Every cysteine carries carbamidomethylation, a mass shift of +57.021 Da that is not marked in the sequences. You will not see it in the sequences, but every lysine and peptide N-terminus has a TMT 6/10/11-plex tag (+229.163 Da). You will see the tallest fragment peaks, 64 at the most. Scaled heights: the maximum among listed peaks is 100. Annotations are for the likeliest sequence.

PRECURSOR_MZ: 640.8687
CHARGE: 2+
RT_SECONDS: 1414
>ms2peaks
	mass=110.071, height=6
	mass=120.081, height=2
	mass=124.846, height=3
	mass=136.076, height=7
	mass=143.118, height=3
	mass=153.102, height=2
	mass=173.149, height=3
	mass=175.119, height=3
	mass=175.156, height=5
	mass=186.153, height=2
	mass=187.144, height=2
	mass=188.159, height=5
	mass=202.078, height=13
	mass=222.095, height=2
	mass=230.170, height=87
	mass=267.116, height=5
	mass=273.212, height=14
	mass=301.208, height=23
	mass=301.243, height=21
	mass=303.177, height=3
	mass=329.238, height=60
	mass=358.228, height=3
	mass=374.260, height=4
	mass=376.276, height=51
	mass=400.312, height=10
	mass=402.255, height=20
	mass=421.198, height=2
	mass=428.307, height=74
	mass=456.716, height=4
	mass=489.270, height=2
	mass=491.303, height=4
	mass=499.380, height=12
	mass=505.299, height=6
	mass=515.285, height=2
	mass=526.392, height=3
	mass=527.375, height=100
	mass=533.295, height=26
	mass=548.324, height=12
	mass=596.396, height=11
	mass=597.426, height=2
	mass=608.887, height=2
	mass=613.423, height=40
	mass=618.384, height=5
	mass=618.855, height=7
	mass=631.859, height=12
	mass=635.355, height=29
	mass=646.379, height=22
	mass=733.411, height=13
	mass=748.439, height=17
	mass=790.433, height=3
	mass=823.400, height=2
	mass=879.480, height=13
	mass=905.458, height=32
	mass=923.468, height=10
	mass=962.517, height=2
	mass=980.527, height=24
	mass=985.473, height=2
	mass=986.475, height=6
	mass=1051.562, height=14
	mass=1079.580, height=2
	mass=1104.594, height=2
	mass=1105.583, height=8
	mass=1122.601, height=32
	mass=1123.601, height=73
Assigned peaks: 376.276 y1+, 491.303 y2+, 548.324 y3+, 635.355 y4+, 748.439 y5+, 879.480 y6+, 980.527 y7+, 301.208 b1+, 402.255 b2+, 533.295 b3+, 646.379 b4+, 733.411 b5+, 790.433 b6+, 905.458 b7+, 962.517 y7-H2O+, 515.285 b3-H2O+, 273.212 a1+, 374.260 a2+, 505.299 a3+, 618.384 a4+, 631.859 precursor-H2O++, 230.170 cleaved tag
Plausible peptides:
* ATMLSGDK (prob. 0.99)
Modifications: only the fixed ones
Elemental formula: C49[13C]8H99N11[15N]2O17S
Theoretical neutral mass: 1279.7212 Da
Share of listed intensity explained: 43%
Bonds covered: 7 of 7
Measured neutral mass: 1279.723 Da
Order not shown by the fragments: none

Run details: The sample analysed here came from Chryseobacterium sp. P567. Sample details: strain: WX1; material: cells; time: 24 h; medium: doxycycline degradation medium. Protein digestion was performed with trypsin. The instrument in this experiment was Orbitrap Exploris 480; ions were fragmented by HCD.